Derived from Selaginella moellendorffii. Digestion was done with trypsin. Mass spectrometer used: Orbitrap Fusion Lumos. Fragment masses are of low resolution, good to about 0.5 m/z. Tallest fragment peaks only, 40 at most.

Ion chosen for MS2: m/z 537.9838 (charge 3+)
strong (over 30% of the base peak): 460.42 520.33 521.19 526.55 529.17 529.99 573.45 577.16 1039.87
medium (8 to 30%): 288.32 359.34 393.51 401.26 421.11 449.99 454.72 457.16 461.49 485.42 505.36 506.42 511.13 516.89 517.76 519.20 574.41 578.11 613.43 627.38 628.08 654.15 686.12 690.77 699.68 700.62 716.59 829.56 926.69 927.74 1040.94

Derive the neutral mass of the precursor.
Computed: 1610.930 Da. Method: (m/z − 1.00728) × 3.

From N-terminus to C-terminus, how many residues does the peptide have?
Peptide length = 15 residues.

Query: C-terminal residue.
R (arginine).

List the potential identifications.
#1 TLLETVDPGILTAIR 99%

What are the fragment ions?
288.32: y2 +IR
359.34: y3 +A
460.42: y4 +T
573.45: y5 +L
421.11: y8^2+ +PGI
699.68: y13^2+
926.69: b9
520.33: b10^2+ +I
577.16: b11^2+ +L
627.38: b12^2+ +T
654.15: b13-H2O^2+
461.49: y4 isotope
574.41: y5 isotope
927.74: b9 isotope

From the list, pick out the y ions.
y2, y3, y4, y5, y8 and y13.

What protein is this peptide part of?
ATP synthase subunit alpha (atp1, F2YIA2), residues 470 to 484.

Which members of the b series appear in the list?
b9, b10, b11 and b12.